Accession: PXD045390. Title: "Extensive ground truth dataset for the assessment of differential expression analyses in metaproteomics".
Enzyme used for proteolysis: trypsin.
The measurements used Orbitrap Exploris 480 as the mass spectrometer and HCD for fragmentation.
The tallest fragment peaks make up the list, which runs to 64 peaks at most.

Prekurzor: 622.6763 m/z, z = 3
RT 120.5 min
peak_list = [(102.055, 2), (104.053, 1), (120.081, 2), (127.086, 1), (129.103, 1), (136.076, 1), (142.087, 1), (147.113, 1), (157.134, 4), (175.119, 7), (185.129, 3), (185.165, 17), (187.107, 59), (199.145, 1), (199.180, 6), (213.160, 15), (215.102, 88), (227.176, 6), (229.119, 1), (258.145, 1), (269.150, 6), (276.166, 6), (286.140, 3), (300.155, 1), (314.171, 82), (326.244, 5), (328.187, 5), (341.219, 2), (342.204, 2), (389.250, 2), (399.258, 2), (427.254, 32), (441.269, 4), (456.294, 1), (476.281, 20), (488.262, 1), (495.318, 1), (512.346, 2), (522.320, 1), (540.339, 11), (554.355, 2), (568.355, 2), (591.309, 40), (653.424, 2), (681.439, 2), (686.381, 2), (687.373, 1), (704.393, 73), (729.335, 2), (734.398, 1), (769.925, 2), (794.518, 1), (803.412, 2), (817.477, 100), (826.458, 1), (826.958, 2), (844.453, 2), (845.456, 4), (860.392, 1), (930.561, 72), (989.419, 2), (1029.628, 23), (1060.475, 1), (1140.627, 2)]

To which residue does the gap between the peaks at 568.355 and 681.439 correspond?
A gap of 113.084 fits leucine or isoleucine (L/I), residue mass 113.084.

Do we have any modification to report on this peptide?
Yes, this peptide has carbamidomethylation on C9.

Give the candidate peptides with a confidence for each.
1. DVLADVLDC[+57.0215]ALIARPPK - firm

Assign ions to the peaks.
215.102 (b2) | 187.107 (a2) | 276.166 (y5-NH3^2) | 328.187 (b3) | 286.140 (int ADV) | 341.219 (y3) | 389.250 (y7-NH3^2) | 568.355 (y5) | 1140.627 (y10) | 803.412 (b15-NH3^2) | 769.925 (y14^2) | 826.958 (y15^2+i) | 681.439 (y6) | 300.155 (int LAD) | 734.398 (y13^2) | 826.458 (y15^2) | 794.518 (y7) | 129.103 (y1-H2O) | 147.113 (y1)
Likely also present: DVVILLDSITR/2 at m/z 622.37, with 175.119 (y1) | 314.171 (b3) | 427.254 (b4) | 476.281 (y4) | 540.339 (b5) | 591.309 (y5) | 653.424 (b6) | 704.393 (y6) | 817.477 (y7) | 930.561 (y8) | 1029.628 (y9)